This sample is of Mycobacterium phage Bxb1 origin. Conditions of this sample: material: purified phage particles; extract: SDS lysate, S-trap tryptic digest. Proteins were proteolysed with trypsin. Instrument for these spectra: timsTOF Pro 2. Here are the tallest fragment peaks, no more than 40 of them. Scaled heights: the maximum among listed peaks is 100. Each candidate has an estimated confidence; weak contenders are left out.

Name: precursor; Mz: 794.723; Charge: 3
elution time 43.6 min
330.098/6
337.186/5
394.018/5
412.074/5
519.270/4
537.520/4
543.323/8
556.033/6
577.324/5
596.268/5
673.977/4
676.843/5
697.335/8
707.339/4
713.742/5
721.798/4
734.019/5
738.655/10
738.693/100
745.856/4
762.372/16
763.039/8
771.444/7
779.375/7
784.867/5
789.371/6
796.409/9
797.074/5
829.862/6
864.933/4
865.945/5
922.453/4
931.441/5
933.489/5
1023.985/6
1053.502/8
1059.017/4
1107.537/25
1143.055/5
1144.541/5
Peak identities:
  738.693 y20^3
  1107.537 y20^2
  762.372 y21^3
  779.375 y6
  1143.055 y21^2
  337.186 b4
  1059.017 y19^2
  745.856 b15^2
  864.933 y15^2
Best match: PAPAADMTTLAGHQQLWDTVMK
Estimated probability: 90%
Competing matches: none close
Modifications: none; Calculated mass: 2381.1508 Da; Bonds covered: 7 of 21; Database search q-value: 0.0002; Protein: Minor tail protein (25, Q9B096); Location: 2-23; Protein's organism: Mycobacterium phage; Residues whose order the peaks leave open: A5-M7, T8-Q15, W17-K22